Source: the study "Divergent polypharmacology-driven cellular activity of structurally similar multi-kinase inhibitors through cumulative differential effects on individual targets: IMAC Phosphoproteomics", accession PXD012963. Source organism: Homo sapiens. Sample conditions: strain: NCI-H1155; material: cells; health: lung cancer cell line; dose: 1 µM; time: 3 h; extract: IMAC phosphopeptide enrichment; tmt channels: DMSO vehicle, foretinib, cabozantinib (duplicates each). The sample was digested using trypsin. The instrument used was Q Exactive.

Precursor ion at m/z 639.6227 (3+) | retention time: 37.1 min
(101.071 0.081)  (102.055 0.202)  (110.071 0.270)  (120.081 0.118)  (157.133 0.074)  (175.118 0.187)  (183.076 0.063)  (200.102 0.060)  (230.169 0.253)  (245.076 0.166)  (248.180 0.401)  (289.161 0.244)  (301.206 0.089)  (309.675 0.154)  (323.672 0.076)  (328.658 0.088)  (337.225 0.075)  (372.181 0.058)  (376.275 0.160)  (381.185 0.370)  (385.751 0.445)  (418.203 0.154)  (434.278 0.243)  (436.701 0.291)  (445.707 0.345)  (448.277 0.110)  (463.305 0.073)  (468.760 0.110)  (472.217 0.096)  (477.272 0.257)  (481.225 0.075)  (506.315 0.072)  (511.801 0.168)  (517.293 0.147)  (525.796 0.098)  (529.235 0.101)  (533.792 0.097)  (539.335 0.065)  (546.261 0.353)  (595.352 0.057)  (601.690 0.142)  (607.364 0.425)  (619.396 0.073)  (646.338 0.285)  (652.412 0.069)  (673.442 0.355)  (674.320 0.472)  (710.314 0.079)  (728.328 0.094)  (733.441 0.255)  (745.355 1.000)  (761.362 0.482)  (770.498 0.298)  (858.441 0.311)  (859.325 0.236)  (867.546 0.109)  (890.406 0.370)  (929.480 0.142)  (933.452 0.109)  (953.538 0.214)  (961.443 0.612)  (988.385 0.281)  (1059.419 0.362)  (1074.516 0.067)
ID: (+229.16)-AFS(+79.97)EDEALAQQENR
Chance of being right: 0.99
Theoretical neutral mass: 1915.8516 Da
Error: -2.8 ppm
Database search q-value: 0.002
Protein match: Rho GTPase-activating protein 39 (ARHGAP39, Q9C0H5)
Species: Homo sapiens
Annotated peaks:
mz,ion
175.118,y1
289.161,y2
418.203,y3
546.261,y4
674.320,y5
745.355,y6
858.441,y7
929.480,y8
301.206,b1
448.277,b2
988.385,b6
1059.419,b7
529.235,y4-NH3
328.658,y5-H2O++
728.328,y6-NH3
517.293,b3-H3PO4
646.338,b4-H3PO4
761.362,b5-H3PO4
890.406,b6-H3PO4
961.443,b7-H3PO4
200.102,int(AQ)
245.076,int(ED)
101.071,imm Q
102.055,imm E
120.081,imm F
230.169,intact tag